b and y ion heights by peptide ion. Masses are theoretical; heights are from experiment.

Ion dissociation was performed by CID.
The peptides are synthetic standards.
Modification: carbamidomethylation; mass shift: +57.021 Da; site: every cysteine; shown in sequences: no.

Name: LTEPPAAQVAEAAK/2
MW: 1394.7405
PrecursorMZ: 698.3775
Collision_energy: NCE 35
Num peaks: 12
478.264 60 y10²⁺
489.267 20 y5
526.790 999 y11²⁺
588.335 20 y6
591.312 50 y12²⁺
609.324 10 b6
680.361 30 b7
716.394 30 y7
787.431 30 y8
955.521 60 y10
1052.573 200 y11
1181.616 20 y12

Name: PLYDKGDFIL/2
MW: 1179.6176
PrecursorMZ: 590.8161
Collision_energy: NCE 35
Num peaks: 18
211.144 111 b2
245.186 48 y2
374.207 63 b3
395.193 16 b7²⁺
468.727 143 b8²⁺
489.234 95 b4
525.269 999 b9²⁺
542.290 16 y9²⁺
564.303 48 y5
617.329 48 b5
674.351 32 b6
692.398 48 y6
789.378 111 b7
807.425 95 y7
936.446 254 b8
970.488 507 y8
1049.530 206 b9
1083.572 48 y9

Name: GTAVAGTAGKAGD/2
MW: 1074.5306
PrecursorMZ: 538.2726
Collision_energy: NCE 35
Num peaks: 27
191.066 120 y2
230.114 30 b3
262.103 170 y3
329.182 220 b4
338.667 30 y8²⁺
390.198 260 y4
400.219 500 b5
407.725 50 b10²⁺
423.719 80 y10²⁺
443.243 110 b11²⁺
447.220 939 y5
457.241 360 b6
459.238 90 y11²⁺
471.754 949 b12²⁺
509.762 120 y12²⁺
518.257 490 y6
558.288 100 b7
619.305 549 y7
629.325 519 b8
676.326 999 y8
686.347 160 b9
747.363 619 y9
814.442 460 b10
846.432 100 y10
885.479 370 b11
917.469 40 y11
942.500 140 b12

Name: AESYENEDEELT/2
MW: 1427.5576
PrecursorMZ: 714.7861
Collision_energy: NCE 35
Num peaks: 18
233.150 45 y2
288.119 45 b3
362.192 45 y3
451.182 45 b4
491.235 45 y4
580.225 261 b5
606.262 477 y5
694.268 102 b6
735.304 79 y6
823.310 238 b7
849.347 261 y7
938.337 79 b8
978.390 68 y8
1067.380 114 b9
1141.453 23 y9
1196.423 999 b10
1228.485 23 y10
1309.507 204 b11

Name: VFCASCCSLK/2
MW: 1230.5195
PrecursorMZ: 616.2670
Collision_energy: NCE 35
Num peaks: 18
247.144 140 b2
260.197 20 y2
347.229 40 y3
407.175 260 b3
478.212 90 b4
493.199 999 y8²⁺
507.260 80 y4
565.244 40 b5
566.733 300 y9²⁺
667.290 160 y5
725.275 20 b6
754.322 490 y6
825.359 619 y7
885.305 30 b7
972.337 30 b8
985.390 869 y8
1085.421 70 b9
1132.458 20 y9